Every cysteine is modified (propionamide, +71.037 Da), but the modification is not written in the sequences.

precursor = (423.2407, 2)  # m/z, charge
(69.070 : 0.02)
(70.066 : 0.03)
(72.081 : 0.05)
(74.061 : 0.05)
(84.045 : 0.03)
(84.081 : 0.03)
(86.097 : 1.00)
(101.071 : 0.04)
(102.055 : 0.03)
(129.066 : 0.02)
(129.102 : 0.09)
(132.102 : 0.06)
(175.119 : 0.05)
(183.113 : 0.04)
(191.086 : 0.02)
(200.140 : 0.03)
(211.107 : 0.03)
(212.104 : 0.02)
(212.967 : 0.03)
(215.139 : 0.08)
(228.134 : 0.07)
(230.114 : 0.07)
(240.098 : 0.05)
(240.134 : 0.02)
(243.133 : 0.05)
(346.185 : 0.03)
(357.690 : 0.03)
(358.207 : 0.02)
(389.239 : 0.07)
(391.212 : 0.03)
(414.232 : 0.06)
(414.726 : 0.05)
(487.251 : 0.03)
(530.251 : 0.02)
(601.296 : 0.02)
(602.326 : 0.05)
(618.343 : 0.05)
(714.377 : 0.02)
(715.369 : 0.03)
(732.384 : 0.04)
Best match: INTQKEI (probable)
Formula: C36H64N10O13
Monoisotopic mass: 844.4654 Da
Error: +1.7 ppm
From protein: Caveolin-1 (CAV1, P79132)
Protein positions: 172-178
Interpreted peaks:
(69.070 : 0.02) [n/a]
(70.066 : 0.03) [n/a]
(72.081 : 0.05) [n/a]
(74.061 : 0.05) [imm(T)]
(84.045 : 0.03) [imm(E-H2O)]
(84.081 : 0.03) [imm(K-NH3)]
(86.097 : 1.00) [imm(L/I)]
(101.071 : 0.04) [imm(Q)]
(102.055 : 0.03) [imm(E)]
(129.066 : 0.02) [n/a]
(129.102 : 0.09) [n/a]
(132.102 : 0.06) [y1]
(175.119 : 0.05) [n/a]
(183.113 : 0.04) [n/a]
(191.086 : 0.02) [n/a]
(200.140 : 0.03) [a2]
(211.107 : 0.03) [b2-NH3]
(212.104 : 0.02) [int. TQ-H2O]
(212.967 : 0.03) [n/a]
(215.139 : 0.08) [n/a]
(228.134 : 0.07) [b2]
(230.114 : 0.07) [int. TQ]
(240.098 : 0.05) [n/a]
(240.134 : 0.02) [n/a]
(243.133 : 0.05) [y2-H2O]
(346.185 : 0.03) [n/a]
(357.690 : 0.03) [b6++]
(358.207 : 0.02) [int. TQK]
(389.239 : 0.07) [y3]
(391.212 : 0.03) [n/a]
(414.232 : 0.06) [precursor-H2O++]
(414.726 : 0.05) [precursor-NH3++]
(487.251 : 0.03) [int. TQKE]
(530.251 : 0.02) [n/a]
(601.296 : 0.02) [n/a]
(602.326 : 0.05) [n/a]
(618.343 : 0.05) [y5]
(714.377 : 0.02) [b6]
(715.369 : 0.03) [n/a]
(732.384 : 0.04) [y6]

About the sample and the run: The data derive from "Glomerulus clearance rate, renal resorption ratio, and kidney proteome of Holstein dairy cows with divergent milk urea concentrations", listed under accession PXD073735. The sample analysed here came from Bos taurus. Sample conditions: strain: German Holstein; material: kidney cortex and medulla; medium: total mixed ration, 15% crude protein. The peptides result from digestion with trypsin. Spectrometer: Q Exactive HF.